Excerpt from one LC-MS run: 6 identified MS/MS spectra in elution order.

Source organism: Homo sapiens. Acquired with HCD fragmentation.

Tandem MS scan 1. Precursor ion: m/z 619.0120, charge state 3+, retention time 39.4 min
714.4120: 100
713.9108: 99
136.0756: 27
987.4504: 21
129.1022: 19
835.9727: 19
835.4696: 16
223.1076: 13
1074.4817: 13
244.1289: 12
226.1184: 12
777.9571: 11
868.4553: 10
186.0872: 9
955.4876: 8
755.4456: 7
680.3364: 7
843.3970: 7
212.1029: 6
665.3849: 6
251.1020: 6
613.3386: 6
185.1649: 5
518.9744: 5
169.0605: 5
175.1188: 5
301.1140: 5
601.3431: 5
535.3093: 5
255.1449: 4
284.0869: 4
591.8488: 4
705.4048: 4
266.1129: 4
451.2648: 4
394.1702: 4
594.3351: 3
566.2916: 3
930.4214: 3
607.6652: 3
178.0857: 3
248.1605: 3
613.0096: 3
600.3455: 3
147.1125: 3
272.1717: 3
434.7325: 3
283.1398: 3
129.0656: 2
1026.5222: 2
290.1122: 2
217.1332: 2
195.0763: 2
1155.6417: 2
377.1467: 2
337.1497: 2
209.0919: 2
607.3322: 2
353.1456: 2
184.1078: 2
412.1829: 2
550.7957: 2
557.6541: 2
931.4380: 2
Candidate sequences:
#1 GQDKPFLSARPSTVVPR (confident)
Molecular formula: C82H135N25O24
Backbone bonds with an ion: 9 of 16
Protein match: Killer cell immunoglobulin-like receptor 3DL2 (KIR3DL2, P43630)
Neutral mass: 1854.014 Da
Fragment ions: b2-17 169.0605; y1 175.1188; b2 186.0872; y2-17 255.1449; y2 272.1717; b3-17 284.0869; b3 301.1140; b4-17 412.1829; y14^3+ 518.9744; y10^2+ 535.3093; b10^2+ 550.7957; y11^2+ 591.8488; prec-18^3+ 613.0096; prec-17^3+ 613.3386; y12^2+ 665.3849; y13-17^2+ 705.4048; y13^2+ 713.9108; y13^2+ M+1 714.4120; y7 755.4456; y14^2+ 777.9571; y15^2+ 835.4696; y15^2+ M+1 835.9727

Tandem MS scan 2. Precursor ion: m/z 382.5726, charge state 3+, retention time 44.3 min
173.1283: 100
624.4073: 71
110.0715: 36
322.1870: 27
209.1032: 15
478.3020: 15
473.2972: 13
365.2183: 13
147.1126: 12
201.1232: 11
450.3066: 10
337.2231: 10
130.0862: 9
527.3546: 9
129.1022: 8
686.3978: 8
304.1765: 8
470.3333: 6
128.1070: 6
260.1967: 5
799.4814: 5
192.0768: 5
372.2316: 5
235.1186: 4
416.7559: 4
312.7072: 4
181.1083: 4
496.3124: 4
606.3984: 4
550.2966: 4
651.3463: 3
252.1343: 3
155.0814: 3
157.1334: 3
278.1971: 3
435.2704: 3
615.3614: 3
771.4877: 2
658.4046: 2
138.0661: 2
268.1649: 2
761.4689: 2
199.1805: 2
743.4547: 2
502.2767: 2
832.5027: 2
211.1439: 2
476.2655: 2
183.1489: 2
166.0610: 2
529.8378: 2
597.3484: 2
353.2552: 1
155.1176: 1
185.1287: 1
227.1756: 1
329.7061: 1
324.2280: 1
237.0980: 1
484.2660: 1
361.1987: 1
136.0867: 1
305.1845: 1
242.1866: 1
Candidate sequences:
#1 SLLAHPGPLLK (confident)
Molecular formula: C54H92N14O13
Backbone bonds with an ion: 9 of 10
Protein match: Killer cell immunoglobulin-like receptor 3DL2 (KIR3DL2, P43630)
Neutral mass: 1144.696 Da
Fragment ions: imm(H) 110.0715; y1-18 129.1022; y1-17 130.0862; y1 147.1126; PG internal 155.0814; LA-28 internal 157.1334; a2 173.1283; AH-28 internal 181.1083; PL-28 internal 183.1489; LA internal 185.1287; LL-28 internal 199.1805; b2 201.1232; AH internal 209.1032; PL internal 211.1439; LL internal 227.1756; HP internal 235.1186; y2-18 242.1866; PGP internal 252.1343; y2 260.1967; GPL internal 268.1649; y6^2+ 312.7072; LAH internal 322.1870; PLL internal 324.2280; PGPL internal 365.2183; y8^2+ 416.7559; LLAH internal 435.2704; y4 470.3333; y9^2+ 473.2972; PGPLL internal 478.3020; y5 527.3546; y10^2+ 529.8378; y6 624.4073; y7 761.4689; y8 832.5027

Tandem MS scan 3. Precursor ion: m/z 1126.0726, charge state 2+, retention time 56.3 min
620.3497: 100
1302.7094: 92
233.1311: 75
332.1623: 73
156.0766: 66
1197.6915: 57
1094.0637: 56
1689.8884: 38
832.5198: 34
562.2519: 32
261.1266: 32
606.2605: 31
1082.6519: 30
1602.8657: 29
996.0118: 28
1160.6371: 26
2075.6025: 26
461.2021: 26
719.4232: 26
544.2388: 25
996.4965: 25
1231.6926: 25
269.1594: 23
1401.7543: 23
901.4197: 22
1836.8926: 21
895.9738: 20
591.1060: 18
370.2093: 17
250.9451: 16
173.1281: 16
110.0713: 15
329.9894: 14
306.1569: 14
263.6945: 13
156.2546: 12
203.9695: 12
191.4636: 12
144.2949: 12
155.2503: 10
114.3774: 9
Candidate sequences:
#1 M(ox)IAETSSGGVAANDVIVHITLH (confident)
Molecular formula: C96H159N27O33S
Backbone bonds with an ion: 14 of 21
Protein match: Aldehyde dehydrogenase, dimeric NADP-preferring (ALDH3A1, P30838)
Neutral mass: 2250.131 Da
Fragment ions: imm(H) 110.0713; y1 156.0766; a2 233.1311; b2 261.1266; y2 269.1594; b3 332.1623; y3 370.2093; b4 461.2021; b5-18 544.2388; b5 562.2519; y5 620.3497; y6 719.4232; y7 832.5198; y18^2+ 895.9738; y20^2+ 996.0118; y10 1160.6371; y11 1231.6926; y12 1302.7094; y16 1602.8657; y17 1689.8884

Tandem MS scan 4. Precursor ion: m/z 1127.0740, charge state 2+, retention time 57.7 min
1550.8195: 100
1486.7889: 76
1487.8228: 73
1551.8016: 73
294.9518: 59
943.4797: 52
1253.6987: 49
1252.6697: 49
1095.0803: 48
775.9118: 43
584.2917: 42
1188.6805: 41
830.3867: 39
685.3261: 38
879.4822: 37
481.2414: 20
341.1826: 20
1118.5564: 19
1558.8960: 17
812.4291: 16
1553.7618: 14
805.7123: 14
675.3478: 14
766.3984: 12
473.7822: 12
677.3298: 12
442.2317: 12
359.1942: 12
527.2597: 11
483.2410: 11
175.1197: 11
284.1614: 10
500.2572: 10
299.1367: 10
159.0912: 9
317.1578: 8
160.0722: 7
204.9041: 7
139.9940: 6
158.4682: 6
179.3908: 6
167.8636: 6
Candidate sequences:
#1 SLTGWSAPSNPLVIM(ox)VTGNHR (fairly confident)
Molecular formula: C98H157N29O30S
Backbone bonds with an ion: 6 of 20
Protein match: Killer cell immunoglobulin-like receptor 3DL2 (KIR3DL2, P43630)
Neutral mass: 2252.133 Da
Fragment ions: imm(W) 159.0912; y1 175.1197; b3-18 284.1614; PSN internal 299.1367; b4-18 341.1826; b4 359.1942; y4 483.2410; b5-18 527.2597; y5 584.2917; y12-17^2+ 675.3478; b7-18 685.3261; y7-64 766.3984; y14^2+ 775.9118; y8-64 879.4822; y8 943.4797; prec-64^2+ 1095.0803; prec-17^2+ 1118.5564; y11-64 1188.6805; y14 1550.8195; b15-17 1553.7618

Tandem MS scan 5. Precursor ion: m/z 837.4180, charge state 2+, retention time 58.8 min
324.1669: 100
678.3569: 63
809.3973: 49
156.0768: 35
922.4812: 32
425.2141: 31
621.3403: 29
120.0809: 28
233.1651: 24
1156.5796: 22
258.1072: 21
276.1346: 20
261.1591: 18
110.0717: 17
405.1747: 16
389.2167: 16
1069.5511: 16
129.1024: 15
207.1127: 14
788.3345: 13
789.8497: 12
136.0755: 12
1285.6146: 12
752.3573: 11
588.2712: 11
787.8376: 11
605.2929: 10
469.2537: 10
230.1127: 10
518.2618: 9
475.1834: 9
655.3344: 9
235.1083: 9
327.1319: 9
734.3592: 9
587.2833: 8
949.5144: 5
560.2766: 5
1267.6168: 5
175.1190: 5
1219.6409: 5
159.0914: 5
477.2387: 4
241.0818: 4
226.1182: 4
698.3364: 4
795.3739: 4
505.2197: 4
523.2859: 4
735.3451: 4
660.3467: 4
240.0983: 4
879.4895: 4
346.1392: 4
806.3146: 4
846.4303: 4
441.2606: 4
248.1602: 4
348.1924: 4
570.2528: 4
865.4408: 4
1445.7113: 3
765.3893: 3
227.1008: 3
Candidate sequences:
#1 IFQESFIMGPVTPAH (confident)
Molecular formula: C78H116N18O21S
Backbone bonds with an ion: 11 of 14
Protein match: Killer cell immunoglobulin-like receptor 3DL2 (KIR3DL2, P43630)
Neutral mass: 1672.821 Da
Fragment ions: imm(H) 110.0717; imm(F) 120.0809; y1 156.0768; SF-28 internal 207.1127; QE-28 internal 230.1127; a2 233.1651; SF internal 235.1083; QE-18 internal 240.0983; QE internal 258.1072; b2 261.1591; FQ internal 276.1346; y3 324.1669; SFI internal 348.1924; b3 389.2167; FQE internal 405.1747; y4 425.2141; b4 518.2618; b5-18 587.2833; b5-17 588.2712; b5 605.2929; y6 621.3403; y7-18 660.3467; y7 678.3569; y13-18^2+ 698.3364; b6 752.3573; y8 809.3973; b7 865.4408; y9 922.4812; y10 1069.5511; y11 1156.5796; y12-18 1267.6168; y12 1285.6146

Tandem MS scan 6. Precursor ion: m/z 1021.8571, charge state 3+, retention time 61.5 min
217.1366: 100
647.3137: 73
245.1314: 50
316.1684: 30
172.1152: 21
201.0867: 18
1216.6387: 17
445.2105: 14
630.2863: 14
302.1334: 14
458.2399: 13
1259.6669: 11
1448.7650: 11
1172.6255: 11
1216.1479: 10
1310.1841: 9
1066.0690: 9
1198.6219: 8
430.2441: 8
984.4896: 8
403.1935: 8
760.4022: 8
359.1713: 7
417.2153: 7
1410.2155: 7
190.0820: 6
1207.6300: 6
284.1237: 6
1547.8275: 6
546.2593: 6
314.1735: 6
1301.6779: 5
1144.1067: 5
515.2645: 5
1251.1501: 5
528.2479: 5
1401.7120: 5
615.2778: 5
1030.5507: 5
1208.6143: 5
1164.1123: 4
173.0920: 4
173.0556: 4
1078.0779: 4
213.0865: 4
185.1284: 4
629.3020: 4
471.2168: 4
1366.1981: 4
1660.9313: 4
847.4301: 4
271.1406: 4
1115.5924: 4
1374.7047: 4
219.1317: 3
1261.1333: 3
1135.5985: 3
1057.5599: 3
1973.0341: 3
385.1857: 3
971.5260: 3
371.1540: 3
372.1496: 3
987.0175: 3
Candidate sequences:
#1 MIAETSSGGVAANDVIVHITLHSLPFGGVGN (confident)
Molecular formula: C134H215N37O43S
Backbone bonds with an ion: 20 of 30
Protein match: Aldehyde dehydrogenase, dimeric NADP-preferring (ALDH3A1, P30838)
Neutral mass: 3062.549 Da
Fragment ions: y2-17 173.0556; AE-28 internal 173.0920; IA internal 185.1284; y2 190.0820; AE internal 201.0867; a2 217.1366; b2 245.1314; y3-18 271.1406; AET-18 internal 284.1237; AET internal 302.1334; IAE internal 314.1735; b3 316.1684; PFGG internal 359.1713; AAND internal 372.1496; y5 403.1935; a4 417.2153; b4 445.2105; PFGGV internal 458.2399; PFGGVG internal 515.2645; b5-18 528.2479; b5 546.2593; b6-18 615.2778; y7-17 630.2863; y7 647.3137; y8 760.4022; y9 847.4301; y10 984.4896; y20^2+ 1030.5507; y21-17^2+ 1057.5599; y21^2+ 1066.0690; y22^2+ 1115.5924; y23-17^2+ 1135.5985; y23^2+ 1144.1067; y24-17^2+ 1164.1123; y24^2+ 1172.6255; y12 1198.6219; y25-17^2+ 1207.6300; y25^2+ 1216.1479; y26-17^2+ 1251.1501; y26^2+ 1259.6669; y27-17^2+ 1301.6779; y27^2+ 1310.1841; y28-17^2+ 1366.1981; y28^2+ 1374.7047; y29-17^2+ 1401.7120; y29^2+ 1410.2155; y14 1448.7650; y15 1547.8275; y16 1660.9313